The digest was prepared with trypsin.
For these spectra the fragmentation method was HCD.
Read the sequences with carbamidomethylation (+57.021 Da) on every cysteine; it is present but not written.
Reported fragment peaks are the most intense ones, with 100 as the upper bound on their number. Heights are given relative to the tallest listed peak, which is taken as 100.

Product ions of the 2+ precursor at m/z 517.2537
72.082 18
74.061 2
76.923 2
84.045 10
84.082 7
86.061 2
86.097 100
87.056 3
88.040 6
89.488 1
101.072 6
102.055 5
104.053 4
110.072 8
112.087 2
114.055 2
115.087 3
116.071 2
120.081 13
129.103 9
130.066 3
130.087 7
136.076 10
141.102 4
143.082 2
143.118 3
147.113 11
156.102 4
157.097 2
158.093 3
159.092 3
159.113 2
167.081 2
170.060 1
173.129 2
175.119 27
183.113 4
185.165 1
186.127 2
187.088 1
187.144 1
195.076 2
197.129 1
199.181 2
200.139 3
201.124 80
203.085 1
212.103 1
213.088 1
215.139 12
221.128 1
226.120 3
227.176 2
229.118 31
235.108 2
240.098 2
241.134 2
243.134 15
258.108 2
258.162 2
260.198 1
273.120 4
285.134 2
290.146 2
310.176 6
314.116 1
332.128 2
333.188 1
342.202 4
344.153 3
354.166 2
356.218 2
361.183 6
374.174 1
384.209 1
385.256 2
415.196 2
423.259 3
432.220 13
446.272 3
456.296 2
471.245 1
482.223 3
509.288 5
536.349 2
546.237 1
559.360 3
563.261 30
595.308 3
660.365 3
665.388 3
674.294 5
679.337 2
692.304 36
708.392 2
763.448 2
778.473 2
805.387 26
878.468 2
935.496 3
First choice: DIIEMAADR
Match confidence: firm, 99%
Modified residues: none
Calculated monoisotopic mass: 1032.4910 Da
Precursor mass error: +1.8 ppm
Cleavages seen: 7 of 8
Neutral mass: 1032.493 Da
Peak identities: 175.119 = y1; 290.146 = y2; 361.183 = y3; 432.220 = y4; 563.261 = y5; 692.304 = y6; 805.387 = y7; 229.118 = b2; 342.202 = b3; 471.245 = b4; 158.093 = y1-NH3; 273.120 = y2-NH3; 344.153 = y3-NH3; 415.196 = y4-NH3; 546.237 = y5-NH3; 674.294 = y6-H2O; 88.040 = a1; 201.124 = a2; 115.087 = internal AA-CO; 143.082 = internal AA; 199.181 = internal II-CO; 203.085 = internal MA; 215.139 = internal IE-CO; 227.176 = internal II; 243.134 = internal IE; 258.108 = internal AAD; 314.116 = internal EMA-H2O; 332.128 = internal EMA; 356.218 = internal IIE; 374.174 = internal IEM; 84.045 = Imm-E-H2O; 86.097 = Imm-L/I; 102.055 = Imm-E; 104.053 = Imm-M; 112.087 = Imm-R-NH3
Likely co-fragmented peptide: VGDGFILASR/2 at m/z 517.79, with 157.097 = b2; 333.188 = y3; 446.272 = y4; 559.360 = y5; 763.448 = y7; 878.468 = y8; 935.496 = y9